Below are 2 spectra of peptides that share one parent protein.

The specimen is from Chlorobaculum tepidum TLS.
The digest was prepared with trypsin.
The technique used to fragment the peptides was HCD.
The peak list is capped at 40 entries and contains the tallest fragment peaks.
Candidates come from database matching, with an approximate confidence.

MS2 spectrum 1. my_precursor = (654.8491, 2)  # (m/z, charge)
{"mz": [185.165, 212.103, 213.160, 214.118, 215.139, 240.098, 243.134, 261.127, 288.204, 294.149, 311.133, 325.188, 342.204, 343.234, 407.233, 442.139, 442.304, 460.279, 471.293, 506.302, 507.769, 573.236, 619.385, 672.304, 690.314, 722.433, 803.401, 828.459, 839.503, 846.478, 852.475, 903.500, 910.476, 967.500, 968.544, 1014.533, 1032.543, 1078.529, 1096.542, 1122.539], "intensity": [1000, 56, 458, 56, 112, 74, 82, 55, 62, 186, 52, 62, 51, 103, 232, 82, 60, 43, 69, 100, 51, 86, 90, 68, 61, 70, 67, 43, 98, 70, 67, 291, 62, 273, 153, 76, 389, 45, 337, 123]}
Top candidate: VLEGGSM[+15.9949]LVLM[+15.9949]K
How sure: 99%
Assigned peaks: y2 (294.15); y3 (407.23); y4 (506.30); y5 (619.39); y8 (910.48); y9 (967.50); y10 (1096.54); b2 (213.16); b3 (342.20); b7 (690.31); b8 (803.40); y3-64 (343.23); y4-64 (442.30); y8-64 (846.48); y9-64 (903.50); y10-64 (1032.54); y10-18 (1078.53); b7-18 (672.30); a2 (185.17); internal LE-28 (215.14); internal LE (243.13); internal M[+15.9949]L (261.13)

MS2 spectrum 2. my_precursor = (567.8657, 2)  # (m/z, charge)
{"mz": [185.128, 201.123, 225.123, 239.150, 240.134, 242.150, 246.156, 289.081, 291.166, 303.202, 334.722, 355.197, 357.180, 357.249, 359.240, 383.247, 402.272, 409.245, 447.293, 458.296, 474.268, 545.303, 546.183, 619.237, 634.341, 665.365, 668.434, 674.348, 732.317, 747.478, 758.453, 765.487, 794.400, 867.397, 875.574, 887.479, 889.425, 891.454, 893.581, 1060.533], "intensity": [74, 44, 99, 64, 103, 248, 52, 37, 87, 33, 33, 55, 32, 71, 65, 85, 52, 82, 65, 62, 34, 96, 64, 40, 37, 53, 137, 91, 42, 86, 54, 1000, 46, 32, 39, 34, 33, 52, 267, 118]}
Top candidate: IQKPPITPIK
How sure: 99%
Assigned peaks: y3 (357.25); y4 (458.30); y6 (668.43); y6(2+) (334.72); y7 (765.49); y7(2+) (383.25); y8 (893.58); y8(2+) (447.29); b2 (242.15); y7-18 (747.48); y8-18 (875.57); b2-17 (225.12); internal PPIT (409.25)

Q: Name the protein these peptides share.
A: Peptidase, M16 family (CT1548, Q8KC77).

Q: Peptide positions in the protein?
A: VLEGGSMLVLMK (353-364), IQKPPITPIK (486-495).

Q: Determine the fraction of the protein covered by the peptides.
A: 22/955 residues (2%).